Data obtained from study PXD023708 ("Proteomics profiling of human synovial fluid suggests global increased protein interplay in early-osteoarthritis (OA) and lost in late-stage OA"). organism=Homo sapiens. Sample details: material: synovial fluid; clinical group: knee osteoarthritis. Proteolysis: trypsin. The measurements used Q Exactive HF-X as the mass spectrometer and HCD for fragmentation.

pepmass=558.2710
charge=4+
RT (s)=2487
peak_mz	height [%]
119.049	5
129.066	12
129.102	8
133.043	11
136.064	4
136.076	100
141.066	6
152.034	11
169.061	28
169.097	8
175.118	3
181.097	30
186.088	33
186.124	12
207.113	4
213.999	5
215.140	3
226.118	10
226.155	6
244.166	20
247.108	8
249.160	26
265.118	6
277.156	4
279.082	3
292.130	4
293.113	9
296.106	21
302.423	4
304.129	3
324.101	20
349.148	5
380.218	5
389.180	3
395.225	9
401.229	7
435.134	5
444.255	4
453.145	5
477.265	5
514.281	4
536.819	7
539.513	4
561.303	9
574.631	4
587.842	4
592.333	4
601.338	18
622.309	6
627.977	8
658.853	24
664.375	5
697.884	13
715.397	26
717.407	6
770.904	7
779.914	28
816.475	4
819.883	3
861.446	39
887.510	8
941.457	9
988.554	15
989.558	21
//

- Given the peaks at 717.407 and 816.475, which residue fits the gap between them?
  A gap of 99.068 fits valine (V), residue mass 99.068.

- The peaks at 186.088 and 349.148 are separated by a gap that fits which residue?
  A difference of 163.060 is observed; it matches tyrosine (Y), residue mass 163.063.

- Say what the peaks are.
  * 244.17 = y2 +PK
* 561.30 = y5 +PGY
* 717.41 = y6 +R
* 816.48 = y7 +V
* 887.51 = y8 +A
* 444.26 = y8++
* 536.82 = y9++ +K[Carbamidomethyl]
* 601.34 = y10++ +E
* 401.23 = y10+++
* 658.85 = y11++ +D
* 715.40 = y12++ +L
* 477.27 = y12+++
* 779.91 = y13++ +E
* 861.45 = y14++ +Y
* 574.63 = y14+++
* 941.46 = y15++ +C[Carbamidomethyl]
* 627.98 = y15+++
* 186.09 = b2 +GQ
* 349.15 = b3 +Y
* 129.10 = y1-H2O
* 226.16 = y2-H2O
* 592.33 = y10-H2O++
* 770.90 = y13-H2O++
* 169.06 = b2-NH3
* 265.12 = int(YE-CO)
* 292.13 = int(QY)
* 293.11 = int(YE)
* 296.11 = int(YC[Carbamidomethyl]-CO)
* 324.10 = int(YC[Carbamidomethyl])
* 435.13 = int(C[Carbamidomethyl]YE-H2O)
* 453.15 = int(C[Carbamidomethyl]YE)
* 133.04 = immonium C(cam)
* 136.08 = immonium Y

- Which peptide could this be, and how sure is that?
  GQYC[Carbamidomethyl]YELDEK[Carbamidomethyl]AVRPGYPK, probability 90%

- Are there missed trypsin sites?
  No missed sites.